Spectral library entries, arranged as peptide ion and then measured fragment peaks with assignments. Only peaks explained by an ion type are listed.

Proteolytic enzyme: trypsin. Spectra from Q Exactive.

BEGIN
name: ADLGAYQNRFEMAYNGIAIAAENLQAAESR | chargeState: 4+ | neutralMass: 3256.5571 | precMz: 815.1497
#Ion m/z	I(rel)	label
1801.799	67	b(16)
1467.655	21	b(13)
1343.703	8	y(13)
1265.584	9	b(11)
1159.568	74	y(11)
1142.538	10	y(11)-NH3
1088.539	72	y(10)
1071.522	8	y(10)-NH3
1017.500	44	y(9)
1000.489	8	y(9)-NH3
888.465	46	y(8)
871.425	9	y(8)-NH3
774.409	26	y(7)
661.327	83	y(6)
644.303	10	y(6)-NH3
643.309	10	y(6)-H2O
533.272	78	y(5)
462.232	27	y(4)
428.216	17	b(5)
406.175	8	int. YQN
391.193	10	y(3)
357.180	11	b(4)
339.165	9	b(4)-H2O
335.136	8	int. YNG
315.131	12	int. AEN
285.155	8	int. NGI
278.114	21	int. YN
262.151	64	y(2)
256.165	8	int. AIA
245.126	11	y(2)-NH3
244.093	10	int. EN
242.150	19	int. LQ
201.087	22	int. AE
187.072	18	b(2)
185.129	22	int. IA
175.120	28	y(1)
173.093	9	int. AE-CO
172.072	15	int. NG
171.113	11	int. LG
159.077	7	a(2)
158.093	9	y(1)-NH3
157.134	22	int. IA-CO
143.082	17	int. AA
136.076	100	immonium Y
120.081	43	immonium F
115.087	16	int. AA-CO
104.054	8	immonium M
102.056	9	immonium E
END
Confidence: 98%

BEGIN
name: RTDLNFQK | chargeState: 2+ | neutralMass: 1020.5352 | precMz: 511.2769
#Ion m/z	I(rel)	label
747.377	20	b(6)
719.386	51	a(6)
600.312	75	b(5)
583.285	6	b(5)-NH3
572.316	5	a(5)
486.269	28	b(4)
373.185	31	b(3)
356.159	5	b(3)-NH3
258.145	16	y(2)-NH3
257.162	3	y(2)-H2O
147.113	19	y(1)
130.087	23	y(1)-NH3
129.103	59	y(1)-H2O
120.082	100	immonium F
112.087	3	immonium R-NH3
101.072	12	immonium Q
END
Confidence: 99%